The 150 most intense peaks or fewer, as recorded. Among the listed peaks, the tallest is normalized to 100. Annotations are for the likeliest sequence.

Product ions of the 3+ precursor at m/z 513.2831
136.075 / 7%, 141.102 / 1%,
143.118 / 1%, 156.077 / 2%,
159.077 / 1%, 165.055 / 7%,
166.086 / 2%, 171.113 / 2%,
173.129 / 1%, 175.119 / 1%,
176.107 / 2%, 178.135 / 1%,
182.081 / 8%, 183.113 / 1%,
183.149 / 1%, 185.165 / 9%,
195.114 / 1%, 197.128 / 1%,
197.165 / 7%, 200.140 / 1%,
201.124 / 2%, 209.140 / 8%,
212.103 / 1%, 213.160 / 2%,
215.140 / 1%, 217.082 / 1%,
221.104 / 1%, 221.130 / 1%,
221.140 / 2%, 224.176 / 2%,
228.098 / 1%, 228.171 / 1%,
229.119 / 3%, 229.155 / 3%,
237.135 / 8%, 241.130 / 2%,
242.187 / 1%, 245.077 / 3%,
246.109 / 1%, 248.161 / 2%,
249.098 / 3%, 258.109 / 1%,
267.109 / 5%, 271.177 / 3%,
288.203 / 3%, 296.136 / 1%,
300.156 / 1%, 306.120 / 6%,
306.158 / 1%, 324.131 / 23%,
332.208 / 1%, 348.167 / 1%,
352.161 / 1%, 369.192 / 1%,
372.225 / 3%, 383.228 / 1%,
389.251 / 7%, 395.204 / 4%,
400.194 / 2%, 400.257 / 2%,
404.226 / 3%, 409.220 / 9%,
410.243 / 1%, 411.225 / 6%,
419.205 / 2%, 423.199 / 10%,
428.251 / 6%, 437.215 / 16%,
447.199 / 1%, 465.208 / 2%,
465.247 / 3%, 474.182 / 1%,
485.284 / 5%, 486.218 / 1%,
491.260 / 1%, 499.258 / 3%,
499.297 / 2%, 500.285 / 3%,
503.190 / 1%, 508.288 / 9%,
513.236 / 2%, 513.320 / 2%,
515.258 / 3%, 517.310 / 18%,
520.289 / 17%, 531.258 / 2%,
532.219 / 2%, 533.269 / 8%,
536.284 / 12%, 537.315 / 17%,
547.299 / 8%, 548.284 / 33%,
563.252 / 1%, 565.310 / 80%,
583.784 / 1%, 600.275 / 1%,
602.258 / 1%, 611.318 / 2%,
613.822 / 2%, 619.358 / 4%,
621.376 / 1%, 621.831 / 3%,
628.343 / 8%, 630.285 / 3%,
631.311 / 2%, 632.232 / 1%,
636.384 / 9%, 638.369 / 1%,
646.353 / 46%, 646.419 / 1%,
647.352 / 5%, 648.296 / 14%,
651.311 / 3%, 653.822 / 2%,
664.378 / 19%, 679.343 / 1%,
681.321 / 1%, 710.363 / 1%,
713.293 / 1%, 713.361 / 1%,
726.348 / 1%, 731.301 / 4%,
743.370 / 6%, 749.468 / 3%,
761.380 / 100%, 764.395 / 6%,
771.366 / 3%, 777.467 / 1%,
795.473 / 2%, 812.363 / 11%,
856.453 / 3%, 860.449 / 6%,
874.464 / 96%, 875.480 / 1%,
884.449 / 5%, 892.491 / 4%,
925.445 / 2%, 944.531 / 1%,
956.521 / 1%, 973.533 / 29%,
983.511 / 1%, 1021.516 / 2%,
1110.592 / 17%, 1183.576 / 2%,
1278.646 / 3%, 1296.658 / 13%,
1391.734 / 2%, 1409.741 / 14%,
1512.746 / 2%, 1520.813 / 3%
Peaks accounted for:
288.203	y2
389.251	y3
517.310	y4
646.353	y5
761.380	y6
874.464	y7
973.533	y8
1110.592	y9
1296.658	y11
1409.741	y12
242.187	b2
428.251	b4
565.310	b5
664.378	b6
777.467	b7
892.491	b8
271.177	y2-NH3
372.225	y3-NH3
499.297	y4-H2O
500.285	y4-NH3
628.343	y5-H2O
743.370	y6-H2O
856.453	y7-H2O
611.318	y10-H2O++
1278.646	y11-H2O
1391.734	y12-H2O
224.176	b2-H2O
141.102	b3-H2O++
410.243	b4-H2O
411.225	b4-NH3
547.299	b5-H2O
548.284	b5-NH3
400.257	a4
537.315	a5
636.384	a6
749.468	a7
143.118	int LG-CO
171.113	int LG
185.165	int VL-CO
201.124	int LD-CO
209.140	int HV-CO
213.160	int VL
217.082	int DE-CO
229.119	int LD
237.135	int HV
245.077	int DE
249.098	int EH-H2O
258.109	int EQ
267.109	int EH
300.156	int LGE
306.120	int GEH-H2O
324.131	int GEH
423.199	int GEHV
437.215	int LGEH
465.247	int HVLD
474.182	int DEQT
486.218	int LDEQ
515.258	int EQTR
647.352	y5 isotope
Best candidate: KLGEHVLDEQTRL
Reliability: 99%
Modified residues: none
Theoretical neutral mass: 1536.8260 Da
Explained intensity: 73%
Bonds covered: 10 of 12
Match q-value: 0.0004
Protein match: Coiled-coil domain-containing protein 96 (CELE_Y57G7A.5, O76621)
Precursor neutral mass: 1536.827 Da
Residues whose order the peaks leave open: G3-E4, R12-L13

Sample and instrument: The biological material was derived from Caenorhabditis elegans. The sample: strain: syp-4::ha(ie29); gfp::cosa-1(meIs8); genotype: HA-tagged SYP-4, GFP-tagged COSA-1; material: meiotic nuclei from germline; time: young adult (48 hours after L1); medium: peptone-enriched nematode growth medium with E. coli OP50; treatment: bait: anti-HA antibody (SYP-4::HA); extract: anti-HA immunoprecipitation, in-gel digestion. The proteins were cleaved with chymotrypsin.